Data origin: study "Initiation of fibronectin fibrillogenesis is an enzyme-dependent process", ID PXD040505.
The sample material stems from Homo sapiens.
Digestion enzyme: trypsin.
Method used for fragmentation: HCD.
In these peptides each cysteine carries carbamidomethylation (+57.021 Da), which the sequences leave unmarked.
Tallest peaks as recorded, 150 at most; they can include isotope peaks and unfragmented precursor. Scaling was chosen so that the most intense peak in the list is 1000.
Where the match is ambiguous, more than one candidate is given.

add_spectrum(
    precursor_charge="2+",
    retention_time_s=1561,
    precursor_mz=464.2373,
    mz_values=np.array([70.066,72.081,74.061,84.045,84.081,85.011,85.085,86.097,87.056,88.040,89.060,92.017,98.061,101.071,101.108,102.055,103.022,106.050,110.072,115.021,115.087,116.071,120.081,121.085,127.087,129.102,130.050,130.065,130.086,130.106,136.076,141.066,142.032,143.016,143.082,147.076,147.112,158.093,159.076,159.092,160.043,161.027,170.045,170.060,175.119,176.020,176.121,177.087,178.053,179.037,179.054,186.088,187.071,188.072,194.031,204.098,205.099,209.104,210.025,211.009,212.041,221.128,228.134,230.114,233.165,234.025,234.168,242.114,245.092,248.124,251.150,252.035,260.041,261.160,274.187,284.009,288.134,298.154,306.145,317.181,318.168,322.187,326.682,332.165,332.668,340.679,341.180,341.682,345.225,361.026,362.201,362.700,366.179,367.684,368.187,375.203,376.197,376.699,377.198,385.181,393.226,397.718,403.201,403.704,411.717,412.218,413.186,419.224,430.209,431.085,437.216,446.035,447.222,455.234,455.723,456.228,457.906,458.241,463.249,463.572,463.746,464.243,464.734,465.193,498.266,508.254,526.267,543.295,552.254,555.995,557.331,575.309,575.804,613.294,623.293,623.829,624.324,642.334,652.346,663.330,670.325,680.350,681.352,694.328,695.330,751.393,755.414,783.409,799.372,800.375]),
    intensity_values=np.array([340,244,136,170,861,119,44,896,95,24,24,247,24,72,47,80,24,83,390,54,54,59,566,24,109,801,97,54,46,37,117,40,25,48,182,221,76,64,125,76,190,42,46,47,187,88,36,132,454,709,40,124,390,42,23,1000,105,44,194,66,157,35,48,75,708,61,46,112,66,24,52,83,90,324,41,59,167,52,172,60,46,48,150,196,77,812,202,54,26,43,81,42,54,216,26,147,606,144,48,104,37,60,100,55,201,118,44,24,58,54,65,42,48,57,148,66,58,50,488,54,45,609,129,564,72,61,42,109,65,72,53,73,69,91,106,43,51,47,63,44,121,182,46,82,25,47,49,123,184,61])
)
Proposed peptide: KWDLHAAS 99%
Formula: C42H62N12O12 | Theoretical neutral mass: 926.4610 Da | Mass error: -1.0 ppm | Bonds covered: 7 of 7 | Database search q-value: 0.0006 | Source protein: Lysyl oxidase homolog 3 (LOXL3, P58215) | Residues: 335-342 | Protein's organism: Homo sapiens | Cleavage: one end was not made by the enzyme | Stretches of unproven order: none
Fragment matches:
84.081,K-NH3 immonium
85.085,K-NH3 immonium isotope
86.097,L/I immonium
88.040,y1-H2O
101.108,a1
106.050,y1
110.072,H immonium
159.076,y2-H2O
159.092,W immonium
177.087,y2
230.114,y3-H2O
248.124,y3
298.154,b2-NH3
322.187,internal-LHA
332.165,b5-NH3 2+
332.668,b5-NH3 2+ isotope
340.679,b5 2+
341.180,b5 2+ isotope
341.682,b5 2+ 2nd isotope
366.179,internal-DLH
367.684,b6-NH3 2+
368.187,b6-NH3 2+ isotope
376.197,b6 2+
376.699,b6 2+ isotope
377.198,b6 2+ 2nd isotope
385.181,y4
393.226,internal-LHAA
403.201,b7-NH3 2+
403.704,b7-NH3 2+ isotope
411.717,b7 2+
412.218,b7 2+ isotope
413.186,b3-NH3
430.209,b3
437.216,internal-DLHA
455.234,p-H2O 2+
455.723,p-NH3 2+
456.228,p-NH3 2+ isotope
498.266,y5
526.267,b4-NH3
543.295,b4
552.254,internal-WDLH
613.294,y6
663.330,b5-NH3
680.350,b5
681.352,b5 isotope
751.393,b6
799.372,y7
800.375,y7 isotope